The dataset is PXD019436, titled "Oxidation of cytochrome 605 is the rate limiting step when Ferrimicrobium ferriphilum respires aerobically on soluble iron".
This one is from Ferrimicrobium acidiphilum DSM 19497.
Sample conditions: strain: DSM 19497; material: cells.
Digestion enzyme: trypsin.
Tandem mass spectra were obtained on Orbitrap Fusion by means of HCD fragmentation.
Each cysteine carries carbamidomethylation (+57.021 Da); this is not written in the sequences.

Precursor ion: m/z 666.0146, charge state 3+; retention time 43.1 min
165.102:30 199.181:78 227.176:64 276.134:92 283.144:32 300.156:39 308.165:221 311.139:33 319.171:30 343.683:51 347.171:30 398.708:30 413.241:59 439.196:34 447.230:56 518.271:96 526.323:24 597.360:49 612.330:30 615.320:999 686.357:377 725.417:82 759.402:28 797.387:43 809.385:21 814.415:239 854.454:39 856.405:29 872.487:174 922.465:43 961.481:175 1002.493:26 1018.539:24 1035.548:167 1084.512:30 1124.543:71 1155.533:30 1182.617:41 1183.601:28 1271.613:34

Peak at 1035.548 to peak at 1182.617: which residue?
Gap: 147.069 | Match: phenylalanine (F) | Residue mass: 147.068

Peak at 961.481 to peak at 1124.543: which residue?
Here the gap is 163.062, a match for tyrosine (Y) with its residue mass of 163.063.

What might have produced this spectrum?
LLADLAQFYFQAPAQSGR - almost certain

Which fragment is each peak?
199.181 a2
227.176 b2
276.134 QF internal
283.144 FY-CO internal
300.156 LAD internal
308.165 y6²⁺
311.139 FY internal
319.171 y3
343.683 y7²⁺
347.171 AQF internal
398.708 y8-H2O²⁺
413.241 b4
439.196 QFY internal
447.230 y4
518.271 y5
526.323 b5
597.360 b6
615.320 y6
686.357 y7
725.417 b7
797.387 y8-NH3
814.415 y8
872.487 b8
961.481 y9
1035.548 b9
1124.543 y10
1182.617 b10
1271.613 y11